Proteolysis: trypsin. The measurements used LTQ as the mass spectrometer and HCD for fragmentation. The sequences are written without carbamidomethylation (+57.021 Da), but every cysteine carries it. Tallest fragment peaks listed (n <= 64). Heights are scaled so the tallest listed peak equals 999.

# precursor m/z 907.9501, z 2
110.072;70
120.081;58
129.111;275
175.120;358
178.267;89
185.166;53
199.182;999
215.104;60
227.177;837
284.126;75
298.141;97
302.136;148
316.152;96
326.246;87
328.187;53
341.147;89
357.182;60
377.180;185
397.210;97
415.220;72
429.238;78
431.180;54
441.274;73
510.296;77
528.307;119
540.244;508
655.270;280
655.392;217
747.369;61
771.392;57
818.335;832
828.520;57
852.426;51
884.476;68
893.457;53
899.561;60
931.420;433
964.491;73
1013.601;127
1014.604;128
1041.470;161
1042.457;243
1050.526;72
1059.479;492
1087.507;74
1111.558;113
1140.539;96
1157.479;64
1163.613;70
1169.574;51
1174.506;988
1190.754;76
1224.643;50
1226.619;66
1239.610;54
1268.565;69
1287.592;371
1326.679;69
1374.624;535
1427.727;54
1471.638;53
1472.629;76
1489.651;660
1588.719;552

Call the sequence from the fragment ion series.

Neutral mass 1813.886 Da (precursor m/z 907.9501, 2+).

y series from the C-terminal end, starting value H2O + H+ (19.018):
y1 175.120: +156.102 = R
y3 377.180: +202.060 = a gap consistent with A + M, or D + S
y4 540.244: +163.064 = Y
y5 655.270: +115.026 = D
y6 818.335: +163.065 = Y
y7 931.420: +113.085 = L/I
y8 1059.479: +128.059 = Q
y9 1174.506: +115.027 = D
y10 1287.592: +113.086 = L/I
y11 1374.624: +87.032 = S
y12 1489.651: +115.027 = D
y13 1588.719: +99.068 = V
Beyond the last y ion, up to the whole peptide (MH+): 226.17 = a gap consistent with L/I + L/I

b ladder, starting at 1.007 for a proton, read from the N-terminus:
b2 227.177: +226.170 = a gap consistent with L/I + L/I
b3 326.246: +99.069 = V
b4 441.274: +115.028 = D
b5 528.307: +87.033 = S
b ion 884.476: +356.169 = a gap that this step does not resolve

From these steps alone: (226.170 Da)VDSLDQLYDY(202.060 Da)R. L = Leu or Ile.

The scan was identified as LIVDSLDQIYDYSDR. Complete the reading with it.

226.170: LI, 226.168 by calculation
202.060: SD, 202.059 by calculation
Its calculated mass is 1813.873 Da, and the precursor gives 1813.886.

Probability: 99%
Peak annotations:
175.120 → y1+
377.180 → y3+
540.244 → y4+
655.270 → y5+
818.335 → y6+
931.420 → y7+
1059.479 → y8+
1174.506 → y9+
1287.592 → y10+
1374.624 → y11+
1489.651 → y12+
1588.719 → y13+
227.177 → b2+
326.246 → b3+
441.274 → b4+
528.307 → b5+
884.476 → b8+
1041.470 → y8-H2O+
1042.457 → y8-NH3+
1157.479 → y9-NH3+
1471.638 → y12-H2O+
1472.629 → y12-NH3+
510.296 → b5-H2O+
199.182 → a2+
215.104 → int(VD)
284.126 → int(VDS-H2O)
298.141 → int(DSL-H2O)
302.136 → int(VDS)
316.152 → int(DSL)
328.187 → int(IVD)
415.220 → int(IVDS)
431.180 → int(DSLD)